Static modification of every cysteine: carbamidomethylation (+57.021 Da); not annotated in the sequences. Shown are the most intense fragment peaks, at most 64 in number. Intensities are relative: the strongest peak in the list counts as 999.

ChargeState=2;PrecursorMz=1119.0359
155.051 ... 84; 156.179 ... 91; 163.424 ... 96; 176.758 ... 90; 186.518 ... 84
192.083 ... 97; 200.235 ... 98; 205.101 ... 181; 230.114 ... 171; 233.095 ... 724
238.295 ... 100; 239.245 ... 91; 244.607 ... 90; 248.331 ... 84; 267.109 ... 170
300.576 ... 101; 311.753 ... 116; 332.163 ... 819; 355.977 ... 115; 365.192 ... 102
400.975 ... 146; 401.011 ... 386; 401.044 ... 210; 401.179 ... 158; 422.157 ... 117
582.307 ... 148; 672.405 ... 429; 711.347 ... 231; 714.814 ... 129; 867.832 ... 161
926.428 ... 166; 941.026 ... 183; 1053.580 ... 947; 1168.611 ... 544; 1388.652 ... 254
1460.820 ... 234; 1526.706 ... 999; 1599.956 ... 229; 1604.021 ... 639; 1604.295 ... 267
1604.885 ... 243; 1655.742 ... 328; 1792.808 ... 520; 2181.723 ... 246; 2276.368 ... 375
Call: TMVIHENEDDLGRGGHELSK
Conf.: 0.90
Molecular formula: C92H149N29O34S; Theoretical neutral mass: 2236.0542 Da; Explained intensity: 48%; Bonds covered: 7 of 19; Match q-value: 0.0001; Neutral mass: 2236.057 Da; Stretches of unproven order: T1-M2, N7-D9, L11-K20
Marked peaks:
- y_10, 1053.580
- y_11, 1168.611
- y_14, 1526.706
- y_15, 1655.742
- y_16, 1792.808
- b_2, 233.095
- b_3, 332.163
- b_5, 582.307
- b_6, 711.347
- a_2, 205.101
- internal-HE, 267.109

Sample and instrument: Biological source: Schistosoma mansoni. Sample details: material: esophageal fragment; time: adult, 45 days after mouse infection. Digestion enzyme: trypsin.